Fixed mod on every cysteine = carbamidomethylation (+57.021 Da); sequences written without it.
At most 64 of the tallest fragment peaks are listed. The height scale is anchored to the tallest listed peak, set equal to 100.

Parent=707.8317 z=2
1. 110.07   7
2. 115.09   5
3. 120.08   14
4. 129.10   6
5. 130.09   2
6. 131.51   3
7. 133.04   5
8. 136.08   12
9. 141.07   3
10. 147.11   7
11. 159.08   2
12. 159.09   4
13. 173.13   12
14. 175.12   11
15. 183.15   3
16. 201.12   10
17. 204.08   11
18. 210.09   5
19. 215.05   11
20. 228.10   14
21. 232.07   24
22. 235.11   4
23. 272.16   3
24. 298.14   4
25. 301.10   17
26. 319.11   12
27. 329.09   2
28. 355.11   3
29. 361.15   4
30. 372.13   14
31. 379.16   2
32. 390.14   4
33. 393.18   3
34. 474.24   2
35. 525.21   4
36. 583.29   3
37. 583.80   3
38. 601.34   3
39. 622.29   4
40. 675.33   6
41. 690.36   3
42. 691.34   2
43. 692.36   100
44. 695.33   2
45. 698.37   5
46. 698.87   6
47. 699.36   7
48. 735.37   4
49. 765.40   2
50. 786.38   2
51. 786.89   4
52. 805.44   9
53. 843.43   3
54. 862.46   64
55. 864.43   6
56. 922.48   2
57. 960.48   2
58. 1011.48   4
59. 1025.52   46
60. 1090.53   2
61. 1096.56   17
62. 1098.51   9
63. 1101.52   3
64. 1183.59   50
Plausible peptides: {"ACSAYGIPCFLR": "99%"}
Modifications: only the fixed ones
Precursor error: -3.2 ppm
Cleavages seen: 7 of 11
Residues the ladder does not order: A1-C2, P8-L11
What each peak is: 120.08 -> imm F, 133.04 -> imm C(cam), 136.08 -> imm Y, 141.07 -> int(SA-H2O), 159.08 -> int(SA), 175.12 -> y1, 204.08 -> a2, 232.07 -> b2, 235.11 -> int(AY), 301.10 -> b3-H2O, 319.11 -> b3, 372.13 -> b4-H2O, 379.16 -> int(SAYG), 390.14 -> b4, 583.29 -> y10-H2O^2+, 675.33 -> y5-NH3, 692.36 -> y5, 805.44 -> y6, 862.46 -> y7, 1025.52 -> y8, 1096.56 -> y9, 1183.59 -> y10

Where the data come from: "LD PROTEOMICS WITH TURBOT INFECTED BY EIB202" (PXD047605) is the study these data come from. The biological material was derived from Scophthalmus maximus. The sample: material: liver lipid droplets; time: 48 hours post-injection; treatment: PBS injection (control). The peptides come from proteins digested with trypsin. The instrument in this experiment was Q Exactive HF; ions were fragmented by HCD.